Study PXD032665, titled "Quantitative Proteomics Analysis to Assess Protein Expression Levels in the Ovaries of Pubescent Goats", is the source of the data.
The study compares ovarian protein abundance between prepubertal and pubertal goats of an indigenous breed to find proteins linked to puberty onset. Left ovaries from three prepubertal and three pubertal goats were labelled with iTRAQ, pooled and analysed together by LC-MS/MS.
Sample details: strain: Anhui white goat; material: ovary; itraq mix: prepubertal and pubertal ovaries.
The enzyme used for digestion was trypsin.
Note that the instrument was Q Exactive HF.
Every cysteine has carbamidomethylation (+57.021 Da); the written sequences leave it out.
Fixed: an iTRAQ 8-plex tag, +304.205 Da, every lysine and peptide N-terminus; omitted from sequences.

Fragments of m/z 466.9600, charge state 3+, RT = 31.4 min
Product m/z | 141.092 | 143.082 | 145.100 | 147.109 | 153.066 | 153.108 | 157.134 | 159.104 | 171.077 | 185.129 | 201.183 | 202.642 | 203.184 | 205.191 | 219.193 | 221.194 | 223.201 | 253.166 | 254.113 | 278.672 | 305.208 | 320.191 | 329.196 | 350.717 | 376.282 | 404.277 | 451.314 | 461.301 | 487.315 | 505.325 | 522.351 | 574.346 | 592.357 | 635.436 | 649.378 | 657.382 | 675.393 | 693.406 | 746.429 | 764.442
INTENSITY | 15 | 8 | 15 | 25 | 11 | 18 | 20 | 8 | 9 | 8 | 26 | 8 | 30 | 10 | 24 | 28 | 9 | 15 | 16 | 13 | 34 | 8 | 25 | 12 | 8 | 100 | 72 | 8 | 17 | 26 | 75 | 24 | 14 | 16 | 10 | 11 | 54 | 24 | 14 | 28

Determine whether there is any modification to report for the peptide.
No modification to report.

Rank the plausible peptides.
1. VTSTALAK	0.99

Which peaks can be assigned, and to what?
451.314 y1, 522.351 y2, 635.436 y3, 404.277 b1, 505.325 b2, 592.357 b3, 693.406 b4, 764.442 b5, 253.166 y2-NH3++, 487.315 b2-H2O, 574.346 b3-H2O, 675.393 b4-H2O, 746.429 b5-H2O, 376.282 a1, 157.134 int. AL-CO, 185.129 int. AL, 305.208 tag ion

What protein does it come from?
Phospholipase B-like (A0A8C2SF37), residues 591 to 598; number of other genes with the same peptide: 4.

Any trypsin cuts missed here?
Count: 0.

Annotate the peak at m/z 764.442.
The peak at m/z 764.442 comes from b5, that is, the first 5 residues (VTSTA), charge 1+.